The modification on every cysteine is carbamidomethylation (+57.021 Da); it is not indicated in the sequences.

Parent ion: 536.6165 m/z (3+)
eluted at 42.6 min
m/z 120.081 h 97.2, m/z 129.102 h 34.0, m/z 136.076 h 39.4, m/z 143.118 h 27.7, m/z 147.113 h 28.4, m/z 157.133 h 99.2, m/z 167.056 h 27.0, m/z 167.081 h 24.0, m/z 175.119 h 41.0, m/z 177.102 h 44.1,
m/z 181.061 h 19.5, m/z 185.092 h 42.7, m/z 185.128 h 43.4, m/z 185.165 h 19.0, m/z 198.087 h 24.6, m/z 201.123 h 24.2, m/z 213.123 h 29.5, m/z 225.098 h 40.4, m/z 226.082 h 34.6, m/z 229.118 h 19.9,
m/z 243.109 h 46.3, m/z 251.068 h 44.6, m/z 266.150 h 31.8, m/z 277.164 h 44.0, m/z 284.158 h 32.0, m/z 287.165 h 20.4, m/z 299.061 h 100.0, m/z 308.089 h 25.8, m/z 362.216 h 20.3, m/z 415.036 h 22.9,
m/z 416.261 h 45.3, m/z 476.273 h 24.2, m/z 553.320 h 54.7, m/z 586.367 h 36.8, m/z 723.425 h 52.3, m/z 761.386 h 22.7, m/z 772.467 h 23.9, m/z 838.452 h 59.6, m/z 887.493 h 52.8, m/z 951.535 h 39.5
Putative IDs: {"QNMPSVIDGIHALGR": "secure"}
PTMs: none | Theoretical neutral mass: 1606.8250 Da | Explained intensity: 36% | Bond coverage: 7 of 14 | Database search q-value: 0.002
Assignments:
y1	175.119
b2-H2O	225.098
b2-NH3	226.082
b2	243.109
PSV-H2O internal	266.150
y5++	277.164
PSV internal	284.158
y7++	362.216
y4	416.261
y9++	476.273
y5	553.320
y7	723.425
y8	838.452
y9	951.535

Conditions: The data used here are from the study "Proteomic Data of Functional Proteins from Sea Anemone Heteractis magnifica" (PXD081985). Recorded for this sample: organism: Heteractis magnifica; material: tentacle tissue. Peptides were produced with trypsin as the protease. Spectra were acquired by HCD fragmentation; the instrument was Q Exactive.